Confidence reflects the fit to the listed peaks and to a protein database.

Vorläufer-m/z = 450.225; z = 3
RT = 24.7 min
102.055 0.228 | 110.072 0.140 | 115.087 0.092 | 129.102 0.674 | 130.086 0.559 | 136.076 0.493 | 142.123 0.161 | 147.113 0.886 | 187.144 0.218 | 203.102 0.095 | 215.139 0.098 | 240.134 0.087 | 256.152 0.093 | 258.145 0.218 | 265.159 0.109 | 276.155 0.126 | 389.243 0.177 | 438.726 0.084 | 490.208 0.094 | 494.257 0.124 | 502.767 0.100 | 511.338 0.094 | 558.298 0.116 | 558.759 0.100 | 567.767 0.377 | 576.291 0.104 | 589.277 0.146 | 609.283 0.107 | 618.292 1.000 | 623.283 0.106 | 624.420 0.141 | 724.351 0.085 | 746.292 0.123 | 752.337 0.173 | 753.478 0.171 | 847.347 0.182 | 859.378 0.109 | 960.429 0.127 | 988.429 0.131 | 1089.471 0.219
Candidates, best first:
1) LTEEERSDLEK [very strong, 99%]
PTMs: none
Cleavages seen: 6 of 10
Protein match: Dystonin (Dst, Q91ZU6)
Protein positions: 1505-1515
Order not shown by the fragments: E5-D8
Marked peaks: 147.113 -> y1, 276.155 -> y2, 389.243 -> y3, 438.726 -> y7++, 567.767 -> y9++, 618.292 -> y10++, 215.139 -> b2, 960.429 -> b8, 129.102 -> y1-H2O, 130.086 -> y1-NH3, 258.145 -> y2-H2O, 558.759 -> y9-H2O++, 609.283 -> y10-H2O++, 187.144 -> a2, 102.055 -> immonium E

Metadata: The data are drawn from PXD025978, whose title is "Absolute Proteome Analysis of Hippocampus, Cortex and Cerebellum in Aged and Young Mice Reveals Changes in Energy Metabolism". Sample species: Mus musculus. For digestion, trypsin was used. MS instrument: Q Exactive HF | fragmentation: HCD.